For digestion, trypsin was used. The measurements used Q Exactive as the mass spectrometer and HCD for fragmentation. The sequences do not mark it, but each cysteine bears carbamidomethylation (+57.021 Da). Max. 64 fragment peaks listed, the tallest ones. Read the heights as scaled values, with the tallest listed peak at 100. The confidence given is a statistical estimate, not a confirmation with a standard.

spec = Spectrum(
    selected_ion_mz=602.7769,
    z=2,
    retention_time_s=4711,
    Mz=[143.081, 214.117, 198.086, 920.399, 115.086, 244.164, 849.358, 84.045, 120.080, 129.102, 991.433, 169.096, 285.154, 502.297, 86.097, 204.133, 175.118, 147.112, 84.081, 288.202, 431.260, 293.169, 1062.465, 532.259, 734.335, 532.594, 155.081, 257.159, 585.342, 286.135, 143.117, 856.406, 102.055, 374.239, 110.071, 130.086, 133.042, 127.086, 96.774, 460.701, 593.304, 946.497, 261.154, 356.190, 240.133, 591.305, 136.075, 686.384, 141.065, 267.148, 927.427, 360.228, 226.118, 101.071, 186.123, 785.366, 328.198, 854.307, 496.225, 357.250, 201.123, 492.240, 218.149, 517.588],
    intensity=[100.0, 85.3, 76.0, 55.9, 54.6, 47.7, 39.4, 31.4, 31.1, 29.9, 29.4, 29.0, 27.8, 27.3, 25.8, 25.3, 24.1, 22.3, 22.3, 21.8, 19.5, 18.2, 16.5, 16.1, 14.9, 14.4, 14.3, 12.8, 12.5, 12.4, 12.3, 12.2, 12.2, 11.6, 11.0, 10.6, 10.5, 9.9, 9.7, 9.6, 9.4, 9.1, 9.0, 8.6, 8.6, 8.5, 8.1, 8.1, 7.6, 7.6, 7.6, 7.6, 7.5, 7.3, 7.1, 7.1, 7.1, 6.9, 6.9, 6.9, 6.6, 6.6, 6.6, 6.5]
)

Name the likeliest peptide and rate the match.
AAAAADDM[Oxidation]DLPK
Conf.: high

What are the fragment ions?
84.081 immonium K-NH3
86.097 immonium L/I
115.086 a2
129.102 y1-H2O
130.086 y1-NH3
143.081 b2
147.112 y1
186.123 a3
214.117 b3
244.164 y2
257.159 a4
285.154 b4
328.198 a5
356.190 b5
357.250 y3
460.701 y8++
496.225 y9++
734.335 y6
785.366 y7-CH4SO
849.358 y7
856.406 y8-CH4SO
920.399 y8
991.433 y9
1062.465 y10

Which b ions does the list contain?
b2, b3, b4 and b5.

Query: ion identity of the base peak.
That peak, m/z 143.081, is b2: the first 2 residues (AA), charge 1+.

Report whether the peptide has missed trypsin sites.
None present.